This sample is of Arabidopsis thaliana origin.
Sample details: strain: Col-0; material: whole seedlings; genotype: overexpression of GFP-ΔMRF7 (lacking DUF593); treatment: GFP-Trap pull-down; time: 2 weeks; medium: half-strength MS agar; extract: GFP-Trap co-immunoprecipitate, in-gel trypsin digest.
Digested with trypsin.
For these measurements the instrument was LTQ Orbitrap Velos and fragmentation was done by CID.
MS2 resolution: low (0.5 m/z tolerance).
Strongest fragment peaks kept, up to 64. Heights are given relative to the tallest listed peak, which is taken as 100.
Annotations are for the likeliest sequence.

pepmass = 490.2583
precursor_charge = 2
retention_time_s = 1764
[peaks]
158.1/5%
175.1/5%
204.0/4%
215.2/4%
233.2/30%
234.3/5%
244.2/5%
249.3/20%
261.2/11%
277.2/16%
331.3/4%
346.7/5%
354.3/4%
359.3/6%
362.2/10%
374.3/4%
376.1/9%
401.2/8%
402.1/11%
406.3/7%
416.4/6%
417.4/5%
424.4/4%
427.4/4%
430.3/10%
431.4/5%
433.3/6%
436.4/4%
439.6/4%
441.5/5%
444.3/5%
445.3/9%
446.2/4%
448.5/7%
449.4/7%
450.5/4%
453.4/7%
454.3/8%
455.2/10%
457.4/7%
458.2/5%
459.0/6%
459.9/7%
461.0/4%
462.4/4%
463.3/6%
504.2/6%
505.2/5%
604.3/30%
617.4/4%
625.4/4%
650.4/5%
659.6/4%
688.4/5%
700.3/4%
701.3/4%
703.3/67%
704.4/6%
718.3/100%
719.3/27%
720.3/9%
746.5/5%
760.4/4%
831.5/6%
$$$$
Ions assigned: 703.3 -> y6, 277.2 -> b2, 718.3 -> b6, 700.3 -> b6-H2O, 701.3 -> b6-NH3, 376.1 -> y3 or b3, 604.3 -> y5 or b5, 704.4 -> y6 iso1, 719.3 -> b6 iso1
Rank 1: YLVVENDK [0.98]
Chemical formula: C44H70N10O15
Matched intensity: 43%
Bond coverage: 2 of 7
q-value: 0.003
Neutral mass: 978.502 Da
Termini: one end was not made by the enzyme
Residues whose order the peaks leave open: Y1-L2, V3-N6, D7-K8